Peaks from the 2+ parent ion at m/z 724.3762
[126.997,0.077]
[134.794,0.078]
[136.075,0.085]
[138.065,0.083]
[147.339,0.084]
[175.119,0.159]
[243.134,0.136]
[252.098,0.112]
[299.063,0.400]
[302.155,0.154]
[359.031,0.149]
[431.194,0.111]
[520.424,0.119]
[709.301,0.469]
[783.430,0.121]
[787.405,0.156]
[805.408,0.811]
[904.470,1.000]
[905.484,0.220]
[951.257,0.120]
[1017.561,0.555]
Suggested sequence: GMIEIVSEAETLR, strong, 90%
Modified residues: none
Formula: C61H106N16O22S
Calculated monoisotopic mass: 1446.7388 Da
Error: -0.7 ppm
Order taken from the database: G1-I3, S7-L12
Annotation:
  175.12 y1
  243.13 int(IE)
  302.16 b3
  431.19 b4
  787.41 y7-H2O
  805.41 y7
  904.47 y8
  1017.56 y9

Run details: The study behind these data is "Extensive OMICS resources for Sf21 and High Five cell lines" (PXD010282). The study's record names Spodoptera frugiperda and Trichoplusia ni. The sample: strain: High Five; material: cells; extract: tryptic peptides, high pH reversed-phase prefractionated; method: MaxQuant Andromeda peak list, HCD FTMS. The proteins had been digested by trypsin. Fragment m/z values are singly charged equivalents where a charge could be assigned, and as recorded otherwise.